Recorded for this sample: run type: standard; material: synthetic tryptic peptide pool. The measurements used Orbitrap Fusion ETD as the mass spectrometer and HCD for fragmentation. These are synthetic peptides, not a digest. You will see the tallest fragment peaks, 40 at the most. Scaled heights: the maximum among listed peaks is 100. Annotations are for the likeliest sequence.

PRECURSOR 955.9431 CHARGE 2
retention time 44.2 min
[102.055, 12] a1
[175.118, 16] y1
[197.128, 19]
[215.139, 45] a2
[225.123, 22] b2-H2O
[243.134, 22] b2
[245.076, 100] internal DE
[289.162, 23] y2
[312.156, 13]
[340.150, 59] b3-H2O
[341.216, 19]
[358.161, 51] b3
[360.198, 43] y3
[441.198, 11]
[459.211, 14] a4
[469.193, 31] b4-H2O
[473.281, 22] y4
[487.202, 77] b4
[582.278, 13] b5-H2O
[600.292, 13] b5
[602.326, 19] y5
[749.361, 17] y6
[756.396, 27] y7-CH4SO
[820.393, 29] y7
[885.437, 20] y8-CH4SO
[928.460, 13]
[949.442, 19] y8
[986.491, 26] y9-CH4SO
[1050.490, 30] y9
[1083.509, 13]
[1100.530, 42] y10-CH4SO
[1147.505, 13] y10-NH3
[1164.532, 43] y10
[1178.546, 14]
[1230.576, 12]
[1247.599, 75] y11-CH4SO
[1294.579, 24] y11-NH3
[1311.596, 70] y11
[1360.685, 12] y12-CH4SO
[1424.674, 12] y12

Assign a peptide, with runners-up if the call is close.
EIDEIFNTEAM(ox)ELANR
Probability correct: 99%

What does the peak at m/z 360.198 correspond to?
m/z 360.198 is identified as y3, representing the last 3 residues (ANR), charge 1+.

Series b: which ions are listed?
b2, b3, b4 and b5.

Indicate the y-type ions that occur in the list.
y1, y2, y3, y4, y5, y6, y7, y8, y9, y10, y11 and y12.